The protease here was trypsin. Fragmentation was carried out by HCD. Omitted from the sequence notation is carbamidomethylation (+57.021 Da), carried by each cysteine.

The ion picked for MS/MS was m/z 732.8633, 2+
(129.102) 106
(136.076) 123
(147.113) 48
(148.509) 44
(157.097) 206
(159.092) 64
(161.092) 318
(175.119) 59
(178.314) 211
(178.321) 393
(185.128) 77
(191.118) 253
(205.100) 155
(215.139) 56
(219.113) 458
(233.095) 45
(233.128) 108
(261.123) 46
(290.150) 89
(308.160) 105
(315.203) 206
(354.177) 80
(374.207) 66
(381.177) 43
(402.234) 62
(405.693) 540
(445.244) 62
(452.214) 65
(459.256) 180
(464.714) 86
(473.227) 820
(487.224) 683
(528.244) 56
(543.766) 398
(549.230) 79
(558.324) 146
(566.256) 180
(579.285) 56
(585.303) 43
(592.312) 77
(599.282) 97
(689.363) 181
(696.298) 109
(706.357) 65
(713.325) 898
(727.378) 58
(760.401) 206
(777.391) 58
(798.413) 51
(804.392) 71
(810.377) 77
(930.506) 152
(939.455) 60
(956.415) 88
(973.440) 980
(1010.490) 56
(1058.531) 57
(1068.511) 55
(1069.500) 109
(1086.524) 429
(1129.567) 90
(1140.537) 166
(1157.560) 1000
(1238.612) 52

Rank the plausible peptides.
  FPDPAANPYLAFAA | 90%
  PFDPAANPYLAFAA | 5%

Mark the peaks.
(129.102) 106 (?)
(136.076) 123 (Imm-Y)
(147.113) 48 (?)
(148.509) 44 (?)
(157.097) 206 (?)
(159.092) 64 (?)
(161.092) 318 (y2)
(175.119) 59 (?)
(178.314) 211 (?)
(178.321) 393 (?)
(185.128) 77 (?)
(191.118) 253 (?)
(205.100) 155 (?)
(215.139) 56 (?)
(219.113) 458 (?)
(233.095) 45 (?)
(233.128) 108 (?)
(261.123) 46 (?)
(290.150) 89 (y3-H2O)
(308.160) 105 (y3)
(315.203) 206 (?)
(354.177) 80 (internal-PAAN)
(374.207) 66 (internal-PYL)
(381.177) 43 (internal-PDPA)
(402.234) 62 (?)
(405.693) 540 (?)
(445.244) 62 (internal-PYLA)
(452.214) 65 (internal-PDPAA)
(459.256) 180 (?)
(464.714) 86 (?)
(473.227) 820 (?)
(487.224) 683 (?)
(528.244) 56 (b5)
(543.766) 398 (?)
(549.230) 79 (?)
(558.324) 146 (?)
(566.256) 180 (internal-PDPAAN)
(579.285) 56 (?)
(585.303) 43 (?)
(592.312) 77 (internal-PYLAF)
(599.282) 97 (b6)
(689.363) 181 (?)
(696.298) 109 (b7-NH3)
(706.357) 65 (?)
(713.325) 898 (b7)
(727.378) 58 (?)
(760.401) 206 (?)
(777.391) 58 (?)
(798.413) 51 (?)
(804.392) 71 (?)
(810.377) 77 (b8)
(930.506) 152 (?)
(939.455) 60 (?)
(956.415) 88 (b9-NH3)
(973.440) 980 (b9)
(1010.490) 56 (?)
(1058.531) 57 (a10)
(1068.511) 55 (b10-H2O)
(1069.500) 109 (b10-NH3)
(1086.524) 429 (b10)
(1129.567) 90 (a11)
(1140.537) 166 (b11-NH3)
(1157.560) 1000 (b11)
(1238.612) 52 (?)

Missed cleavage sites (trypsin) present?
Count: 0.

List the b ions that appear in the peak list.
b5, b6, b7, b8, b9, b10 and b11.

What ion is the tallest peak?
m/z: 1157.560 | Ion: b11 | Description: the first 11 residues (FPDPAANPYLA), charge 1+